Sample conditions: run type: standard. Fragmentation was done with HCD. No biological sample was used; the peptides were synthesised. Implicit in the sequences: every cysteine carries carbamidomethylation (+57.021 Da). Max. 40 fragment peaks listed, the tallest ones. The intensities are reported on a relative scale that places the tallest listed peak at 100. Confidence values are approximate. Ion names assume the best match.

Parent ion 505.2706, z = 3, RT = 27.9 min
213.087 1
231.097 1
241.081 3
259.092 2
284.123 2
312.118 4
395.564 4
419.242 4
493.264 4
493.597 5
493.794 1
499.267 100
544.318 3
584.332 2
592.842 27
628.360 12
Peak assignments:
493.794 → y8^2
544.318 → y9^2
592.842 → y10^2
395.564 → y10^3
628.360 → y11^2
419.242 → y11^3
259.092 → b2
584.332 → y10-NH3^2
241.081 → b2-H2O
312.118 → b3-H2O
231.097 → a2
499.267 → precursor-H2O^3
Best candidate: EEAPTHLNSFLKK
Match probability: 90%
Modified residues: none
Elemental formula: C68H108N18O21
Calculated monoisotopic mass: 1512.7936 Da
Share of listed intensity explained: 93%
Observed mass: 1512.790 Da
Residues whose order the peaks leave open: H6-K13